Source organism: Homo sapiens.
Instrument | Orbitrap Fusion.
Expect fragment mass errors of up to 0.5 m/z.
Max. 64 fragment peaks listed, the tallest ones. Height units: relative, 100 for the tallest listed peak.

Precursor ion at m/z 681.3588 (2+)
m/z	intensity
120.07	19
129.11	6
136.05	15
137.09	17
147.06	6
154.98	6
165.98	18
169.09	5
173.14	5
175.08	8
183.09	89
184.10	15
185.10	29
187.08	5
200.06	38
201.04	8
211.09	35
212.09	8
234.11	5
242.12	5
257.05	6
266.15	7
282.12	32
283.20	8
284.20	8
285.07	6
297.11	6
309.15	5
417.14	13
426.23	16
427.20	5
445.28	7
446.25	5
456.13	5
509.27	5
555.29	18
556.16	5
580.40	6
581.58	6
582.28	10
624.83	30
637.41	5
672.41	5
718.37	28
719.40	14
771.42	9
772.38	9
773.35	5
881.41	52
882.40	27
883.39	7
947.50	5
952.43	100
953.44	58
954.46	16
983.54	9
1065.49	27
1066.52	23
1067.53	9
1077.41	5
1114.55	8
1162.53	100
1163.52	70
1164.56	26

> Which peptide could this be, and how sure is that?
#1 AQPLAYYEAAVR(+10): 99%

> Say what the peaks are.
- y10, 1162.53
- y8, 952.43
- b2-NH3, 183.09
- y10 M+1, 1163.52
- y8 M+1, 953.44
- y7, 881.41
- b2, 200.06
- y1, 185.10
- y6, 718.37
- y7 M+1, 882.40
- y9, 1065.49
- y5, 555.29
- y4, 426.23
- Imm-Y, 136.05
- y6 M+1, 719.40
- y10^2, 582.28
- y2, 284.20
- y2-H2O, 266.15
- b3, 297.11
- y4 M+1, 427.20
- y5 M+1, 556.16
- p-H2O^2, 672.41

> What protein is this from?
Pseudouridylate synthase RPUSD2 (RPUSD2, Q8IZ73), residues 172 to 183.

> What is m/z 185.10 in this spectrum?
m/z 185.10 corresponds to y1, i.e. the last residue (R), charge 1+.

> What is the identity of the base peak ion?
The annotation at m/z 1162.53 is y10, which stands for the last 10 residues (PLAYYEAAVR), charge 1+.

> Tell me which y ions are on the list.
y1, y2, y4, y5, y6, y7, y8, y9 and y10.